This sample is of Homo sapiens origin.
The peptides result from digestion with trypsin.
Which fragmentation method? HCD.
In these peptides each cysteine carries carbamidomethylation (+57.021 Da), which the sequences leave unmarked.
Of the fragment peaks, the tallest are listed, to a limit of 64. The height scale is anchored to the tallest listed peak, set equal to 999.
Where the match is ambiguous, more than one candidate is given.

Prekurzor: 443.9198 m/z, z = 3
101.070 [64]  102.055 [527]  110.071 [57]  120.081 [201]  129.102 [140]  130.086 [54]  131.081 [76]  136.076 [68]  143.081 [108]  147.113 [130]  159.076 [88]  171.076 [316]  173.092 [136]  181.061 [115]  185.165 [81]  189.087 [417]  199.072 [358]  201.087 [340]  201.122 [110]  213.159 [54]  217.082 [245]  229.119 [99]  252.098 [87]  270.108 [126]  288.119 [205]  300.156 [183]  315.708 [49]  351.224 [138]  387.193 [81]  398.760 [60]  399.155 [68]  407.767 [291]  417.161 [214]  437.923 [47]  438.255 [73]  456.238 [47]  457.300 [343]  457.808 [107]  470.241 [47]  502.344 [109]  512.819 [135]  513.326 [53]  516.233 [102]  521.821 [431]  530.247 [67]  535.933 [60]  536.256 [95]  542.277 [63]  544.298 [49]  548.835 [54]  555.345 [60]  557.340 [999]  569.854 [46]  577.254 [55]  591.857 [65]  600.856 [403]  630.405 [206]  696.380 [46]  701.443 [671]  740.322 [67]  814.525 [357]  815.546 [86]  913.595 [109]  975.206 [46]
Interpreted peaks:
147.113 → y1
502.344 → y4
630.405 → y5
315.708 → y5^2+
701.443 → y6
351.224 → y6^2+
814.525 → y7
407.767 → y7^2+
913.595 → y8
457.300 → y8^2+
521.821 → y9^2+
557.340 → y10^2+
600.856 → y11^2+
217.082 → b2
288.119 → b3
417.161 → b4
516.233 → b5
129.102 → y1-H2O
130.086 → y1-NH3
512.819 → y9-H2O^2+
591.857 → y11-H2O^2+
199.072 → b2-H2O
270.108 → b3-H2O
399.155 → b4-H2O
102.055 → a1
189.087 → a2
131.081 → int(SA-CO)
159.076 → int(SA)
173.092 → int(AE-CO)
185.165 → int(VI-CO)
201.087 → int(AE)
201.122 → int(EV-CO)
213.159 → int(VI)
229.119 → int(EV)
300.156 → int(AEV)
101.070 → imm Q
Plausible peptides:
  (ac)-SSAEVIAQARKK, probability 99%
Modified residues: acetylation on the N-terminus; Calculated monoisotopic mass: 1328.7412 Da; Precursor error: -2.7 ppm; Cleavages seen: 9 of 11; Protein match: Dihydropyrimidinase-related protein 2 (DPYSL2, Q16555); Position in protein: 259-270; Protein's organism: Homo sapiens